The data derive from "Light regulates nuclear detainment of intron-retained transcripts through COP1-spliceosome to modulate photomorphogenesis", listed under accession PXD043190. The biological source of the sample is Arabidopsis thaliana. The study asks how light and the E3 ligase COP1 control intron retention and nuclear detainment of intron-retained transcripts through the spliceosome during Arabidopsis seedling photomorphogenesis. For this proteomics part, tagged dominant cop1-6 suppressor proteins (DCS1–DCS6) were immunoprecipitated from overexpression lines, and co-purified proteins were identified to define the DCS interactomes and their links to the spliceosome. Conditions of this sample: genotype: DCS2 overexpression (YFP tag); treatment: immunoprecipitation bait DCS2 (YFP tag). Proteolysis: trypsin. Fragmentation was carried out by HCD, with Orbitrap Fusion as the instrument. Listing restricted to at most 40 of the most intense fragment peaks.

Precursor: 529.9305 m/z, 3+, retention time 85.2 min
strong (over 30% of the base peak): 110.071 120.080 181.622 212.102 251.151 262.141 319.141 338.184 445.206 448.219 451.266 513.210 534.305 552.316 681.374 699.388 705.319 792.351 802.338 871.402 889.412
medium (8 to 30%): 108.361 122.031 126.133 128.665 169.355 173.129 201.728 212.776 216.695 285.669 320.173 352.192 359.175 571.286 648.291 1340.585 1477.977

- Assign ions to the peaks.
  262.14  y2+
448.22  y3+
648.29  y5+
705.32  y6+
792.35  y7+
889.41  y8+
445.21  y8++
338.18  b3+
451.27  b4+
552.32  b5+
699.39  b6+
871.40  y8-H2O+
320.17  b3-H2O+
534.31  b5-H2O+
681.37  b6-H2O+
173.13  a2+
251.15  internal-LH
110.07  imm. H
120.08  imm. F

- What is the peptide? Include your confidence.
  SLHITFPSGAEWDK
Chance of being right: 99%

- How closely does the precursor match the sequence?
  The theoretical value, m/z 529.9316, yields a relative error of -2.0 ppm.